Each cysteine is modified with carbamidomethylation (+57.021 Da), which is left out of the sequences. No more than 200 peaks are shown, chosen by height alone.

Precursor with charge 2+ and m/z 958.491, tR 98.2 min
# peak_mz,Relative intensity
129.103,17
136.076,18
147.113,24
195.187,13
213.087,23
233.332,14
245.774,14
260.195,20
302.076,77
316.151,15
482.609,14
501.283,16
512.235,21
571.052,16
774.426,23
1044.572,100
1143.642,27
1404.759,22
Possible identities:
1. ADPDLNFVGNVESNAILK - highly likely
Modifications: none
Elemental formula: C84H134N22O29
Monoisotopic mass: 1914.9687 Da
Share of listed intensity explained: 62%
Cleavages seen: 6 of 17
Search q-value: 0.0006
Source protein: Phosphate acyltransferase (plsX, A0A3Q8CCI9)
Position in protein: 199-216
Species: Liquorilactobacillus hordei
Neutral mass: 1914.967 Da
Fragment ions: 129.103 y1-H2O, 147.113 y1, 213.087 internal DP, 260.195 y2, 316.151 internal VES, 512.235 b5, 774.426 y7, 1044.572 y10, 1143.642 y11, 1404.759 y13

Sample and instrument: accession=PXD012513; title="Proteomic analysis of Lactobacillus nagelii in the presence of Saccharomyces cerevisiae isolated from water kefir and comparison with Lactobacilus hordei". Experimental condition: organism: Liquorilactobacillus hordei; strain: TMW 1.1822; material: whole culture cells; treatment: none (single culture); time: 10 hour; medium: water kefir medium. Digestion of the proteins employed trypsin. Instrument: Q Exactive HF (fragmentation by HCD).